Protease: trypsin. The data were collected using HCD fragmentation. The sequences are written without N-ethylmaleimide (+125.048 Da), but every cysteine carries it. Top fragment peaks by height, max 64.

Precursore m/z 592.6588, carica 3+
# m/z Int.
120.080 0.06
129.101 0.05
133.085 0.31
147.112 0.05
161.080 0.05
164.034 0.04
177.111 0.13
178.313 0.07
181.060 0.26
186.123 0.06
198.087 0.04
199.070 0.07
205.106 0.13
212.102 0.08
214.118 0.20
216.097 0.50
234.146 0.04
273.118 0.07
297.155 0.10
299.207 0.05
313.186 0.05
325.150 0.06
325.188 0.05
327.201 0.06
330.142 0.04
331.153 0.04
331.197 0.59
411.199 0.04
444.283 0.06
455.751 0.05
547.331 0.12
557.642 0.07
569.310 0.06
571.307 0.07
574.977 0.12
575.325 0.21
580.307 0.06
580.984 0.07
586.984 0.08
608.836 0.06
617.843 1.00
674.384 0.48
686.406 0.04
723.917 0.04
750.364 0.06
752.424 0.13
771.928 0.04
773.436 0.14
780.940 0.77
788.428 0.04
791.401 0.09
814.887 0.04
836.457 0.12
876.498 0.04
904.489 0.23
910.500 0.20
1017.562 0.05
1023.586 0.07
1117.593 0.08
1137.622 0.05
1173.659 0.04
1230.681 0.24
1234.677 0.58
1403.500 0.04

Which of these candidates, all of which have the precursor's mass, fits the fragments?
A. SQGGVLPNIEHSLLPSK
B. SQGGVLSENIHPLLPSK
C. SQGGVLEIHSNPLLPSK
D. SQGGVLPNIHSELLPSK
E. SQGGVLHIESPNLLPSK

D; SQGGVLPNIHSELLPSK. b and y ions matched to peaks: 19 for A, 14 for B, 14 for C, 21 for D and 14 for E.

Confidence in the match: 99%
Assigned peaks: y1 +K (147.112), y2 +S (234.146), y3 +P (331.197), y4 +L (444.283), y6 +EL (686.406), y7 +S (773.436), y8 +H (910.500), y8(2+) (455.751), y9 +I (1023.586), y10 +N (1137.622), y10(2+) (569.310), y11 +P (1234.677), y11(2+) (617.843), y12(2+) +L (674.384), y13(2+) +V (723.917), y14(2+) +G (752.424), y15(2+) +G (780.940), b2 +SQ (216.097), b3 +G (273.118), b4 +G (330.142), b15(2+) (771.928), y1-H2O (129.101), y3-H2O (313.186), y11-H2O(2+) (608.836), y16-NH3(2+) (836.457), b2-H2O (198.087), b2-NH3 (199.070), b5-H2O (411.199), precursor-NH3(3+) (586.984), internal PN (212.102), internal GGV (214.118), internal LPN (325.188), internal GGVL (327.201)